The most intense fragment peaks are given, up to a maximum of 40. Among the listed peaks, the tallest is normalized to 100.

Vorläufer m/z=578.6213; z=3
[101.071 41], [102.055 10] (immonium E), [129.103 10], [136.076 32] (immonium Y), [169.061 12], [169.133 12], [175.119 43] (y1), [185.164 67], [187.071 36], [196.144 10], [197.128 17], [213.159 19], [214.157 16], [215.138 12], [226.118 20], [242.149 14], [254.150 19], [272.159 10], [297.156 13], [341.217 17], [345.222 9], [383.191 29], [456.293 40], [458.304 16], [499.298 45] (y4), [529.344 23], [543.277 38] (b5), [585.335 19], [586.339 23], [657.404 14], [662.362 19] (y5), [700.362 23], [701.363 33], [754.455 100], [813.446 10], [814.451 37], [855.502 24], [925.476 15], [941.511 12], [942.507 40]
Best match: KEDGLPVADM[+15.9949]YPNLR
Confidence in the match: 90%
Mods: oxidation on M10
Elemental formula: C75H120N20O25S
Theoretical neutral mass: 1732.8454 Da
Error: -1.9 ppm
Bonds covered: 4 of 14
Organism: Bordetella bronchiseptica
Neutral mass: 1732.842 Da
Probable second peptide in the scan: VIQIDEPAIR (2+), giving b2 213.16, b3 341.22, y4 456.29, y5 585.34, y6 700.36, y7 813.45, y8 941.51

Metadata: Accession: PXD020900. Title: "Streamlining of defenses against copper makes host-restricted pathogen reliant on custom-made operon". Biological source: Bordetella bronchiseptica. The digestion used trypsin. What were the spectra measured on? Q Exactive.